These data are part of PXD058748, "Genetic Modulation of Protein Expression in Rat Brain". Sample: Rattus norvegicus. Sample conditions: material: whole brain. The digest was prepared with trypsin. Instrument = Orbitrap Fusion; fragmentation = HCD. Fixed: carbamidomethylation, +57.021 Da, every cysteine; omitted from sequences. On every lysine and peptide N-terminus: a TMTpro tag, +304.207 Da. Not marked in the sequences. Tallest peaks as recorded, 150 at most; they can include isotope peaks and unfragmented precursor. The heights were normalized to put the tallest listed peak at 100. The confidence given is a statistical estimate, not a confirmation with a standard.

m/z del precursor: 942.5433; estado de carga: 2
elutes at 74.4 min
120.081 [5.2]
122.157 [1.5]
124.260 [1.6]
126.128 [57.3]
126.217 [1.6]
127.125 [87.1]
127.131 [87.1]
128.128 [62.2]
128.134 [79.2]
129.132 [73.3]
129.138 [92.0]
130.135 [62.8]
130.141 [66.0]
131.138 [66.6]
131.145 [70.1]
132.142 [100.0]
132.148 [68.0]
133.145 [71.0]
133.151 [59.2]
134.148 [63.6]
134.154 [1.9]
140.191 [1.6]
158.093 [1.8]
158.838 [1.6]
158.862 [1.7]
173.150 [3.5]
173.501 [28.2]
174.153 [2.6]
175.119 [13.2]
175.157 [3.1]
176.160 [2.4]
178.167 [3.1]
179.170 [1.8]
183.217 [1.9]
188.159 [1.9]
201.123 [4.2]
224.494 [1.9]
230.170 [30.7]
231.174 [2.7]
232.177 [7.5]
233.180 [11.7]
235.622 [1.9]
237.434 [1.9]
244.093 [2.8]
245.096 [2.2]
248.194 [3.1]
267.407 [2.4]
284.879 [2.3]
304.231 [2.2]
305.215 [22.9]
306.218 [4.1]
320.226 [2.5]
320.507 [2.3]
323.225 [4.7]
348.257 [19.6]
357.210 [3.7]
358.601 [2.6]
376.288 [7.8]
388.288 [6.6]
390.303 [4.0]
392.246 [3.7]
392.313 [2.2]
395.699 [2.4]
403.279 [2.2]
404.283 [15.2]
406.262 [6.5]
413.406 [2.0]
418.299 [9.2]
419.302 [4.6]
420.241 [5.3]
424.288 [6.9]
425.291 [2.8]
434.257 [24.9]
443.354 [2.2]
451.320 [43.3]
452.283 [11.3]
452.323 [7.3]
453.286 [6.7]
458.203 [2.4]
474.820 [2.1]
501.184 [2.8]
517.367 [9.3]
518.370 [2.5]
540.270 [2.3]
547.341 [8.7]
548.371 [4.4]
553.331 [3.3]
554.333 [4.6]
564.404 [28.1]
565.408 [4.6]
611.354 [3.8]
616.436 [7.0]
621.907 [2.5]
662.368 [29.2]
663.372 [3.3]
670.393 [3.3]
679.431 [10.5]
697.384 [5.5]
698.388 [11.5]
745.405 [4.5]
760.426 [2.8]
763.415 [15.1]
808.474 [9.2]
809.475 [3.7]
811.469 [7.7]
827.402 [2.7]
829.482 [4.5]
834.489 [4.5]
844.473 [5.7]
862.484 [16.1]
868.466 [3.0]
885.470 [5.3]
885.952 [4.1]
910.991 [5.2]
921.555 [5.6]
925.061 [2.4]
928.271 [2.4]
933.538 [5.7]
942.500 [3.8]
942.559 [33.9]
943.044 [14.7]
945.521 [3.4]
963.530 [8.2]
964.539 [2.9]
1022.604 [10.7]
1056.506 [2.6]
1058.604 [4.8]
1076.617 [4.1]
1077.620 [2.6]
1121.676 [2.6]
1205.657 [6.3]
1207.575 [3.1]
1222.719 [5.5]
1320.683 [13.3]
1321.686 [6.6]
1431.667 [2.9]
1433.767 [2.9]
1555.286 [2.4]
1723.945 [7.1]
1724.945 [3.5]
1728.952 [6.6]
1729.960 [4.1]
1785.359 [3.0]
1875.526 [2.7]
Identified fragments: reporter at 126.128 | reporter at 127.125 | reporter at 127.131 | reporter at 128.128 | reporter at 128.134 | reporter at 129.132 | reporter at 129.138 | reporter at 130.135 | reporter at 130.141 | reporter at 131.138 | reporter at 131.145 | reporter at 132.142 | reporter at 132.148 | reporter at 133.145 | reporter at 133.151 | reporter at 134.148 | reporter at 134.154 | TV internal at 201.123 | cleaved tag at 305.215 | cleaved tag iso1 at 306.218 | a1 at 406.262 | b1 at 434.257 | y1 at 451.320 | y1 iso1 at 452.323 | b2 at 547.341 | y2 at 564.404 | y2 iso1 at 565.408 | b3 at 662.368 | b3 iso1 at 663.372 | y3 at 679.431 | b4-H2O at 745.405 | b4 at 763.415 | y4 at 808.474 | y4 iso1 at 809.475 | a5 at 834.489 | b5-H2O at 844.473 | b5 at 862.484 | y5 at 921.555 | precursor-H2O++ at 933.538 | b6-H2O at 945.521 | b6 at 963.530 | b6 iso1 at 964.539 | y6 at 1022.604 | b7-H2O at 1058.604 | b7 at 1076.617 | b7 iso1 at 1077.620 | y7 at 1121.676 | b8 at 1205.657 | y8 at 1222.719 | b9 at 1320.683 | b9 iso1 at 1321.686 | b10 at 1433.767
Sequence: ELDTVTLEDIK
Reliability: high
PTMs: only the fixed ones
Calculated mass: 1883.0749 Da
Share of listed intensity explained: 76%
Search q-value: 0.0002
From protein: 26S proteasome non-ATPase regulatory subunit 3 (Psmd3, A6HIT6)
Position in protein: 62-72
Species: Rattus norvegicus
Precursor neutral mass: 1883.072 Da
Stretches of unproven order: none